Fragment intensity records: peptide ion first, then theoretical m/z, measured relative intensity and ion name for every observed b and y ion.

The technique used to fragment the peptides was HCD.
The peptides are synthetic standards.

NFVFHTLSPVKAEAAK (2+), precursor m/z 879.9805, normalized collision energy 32
147.113  128 "y1";
218.150  200 "y2";
262.119  913 "b2";
289.187  257 "y3";
361.187  999 "b3";
418.230  157 "y4";
489.267  257 "y5";
508.255  100 "b4";
617.362  542 "y6";
626.356  428 "y12++";
645.314  314 "b5";
671.369  71 "b12++";
699.891  342 "y13++";
735.891  71 "b13++";
746.362  300 "b6";
749.425  214 "y14++";
771.409  86 "b14++";
806.928  86 "b15++";
813.483  457 "y8";
822.959  57 "y15++";
859.446  157 "b7";
900.515  485 "y9";
946.478  314 "b8";
1013.599  428 "y10";
1114.647  814 "y11";
1142.599  257 "b10";
1251.706  557 "y12";
1270.694  71 "b11";
1398.774  414 "y13";
1470.774  100 "b13";
1541.811  43 "b14"

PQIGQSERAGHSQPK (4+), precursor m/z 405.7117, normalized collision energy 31
147.113  110 "y1";
226.119  559 "b2";
244.166  919 "y2";
298.661  60 "y5++";
339.203  90 "b3";
372.224  10 "y3";
387.863  20 "b11+++";
396.224  50 "b4";
416.874  100 "b12+++";
427.881  80 "y12+++";
440.741  50 "y8++";
459.256  180 "y4";
459.560  40 "b13+++";
465.576  40 "y13+++";
505.262  90 "y9++";
512.762  90 "b10++";
548.778  450 "y10++";
581.292  40 "b11++";
611.315  20 "b6";
612.808  100 "y11++";
624.808  100 "b12++";
641.318  999 "y12++";
653.337  20 "y6";
688.837  20 "b13++";
697.860  40 "y13++";
724.374  20 "y7";
1024.517  10 "b10"

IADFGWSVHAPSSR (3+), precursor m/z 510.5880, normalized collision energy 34
175.119  433 "y1";
185.128  274 "b2";
262.151  22 "y2";
300.155  160 "b3";
327.670  200 "y6++";
349.183  25 "y3";
377.204  53 "y7++";
420.720  182 "y8++";
446.236  749 "y4";
504.245  33 "b5";
513.759  123 "y9++";
517.273  677 "y5";
542.270  216 "y10++";
542.764  141 "b10++";
615.804  212 "y11++";
654.332  999 "y6";
673.318  108 "y12++";
708.836  179 "y13++";
753.400  289 "y7";
840.432  799 "y8";
1026.512  108 "y9";
1083.533  226 "y10";
1084.521  141 "b10"

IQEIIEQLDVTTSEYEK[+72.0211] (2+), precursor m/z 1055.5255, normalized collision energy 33
242.150  531 "b2";
371.193  999 "b3";
484.277  248 "b4";
597.361  33 "b5";
640.282  72 "y4";
726.403  26 "b6";
727.314  196 "y5";
828.362  123 "y6";
929.410  257 "y7";
1028.478  136 "y8";
1143.505  217 "y9";
1256.589  113 "y10";
1384.648  74 "y11";
1513.690  146 "y12";
1626.775  116 "y13";
1739.859  38 "y14";
1868.901  31 "y15"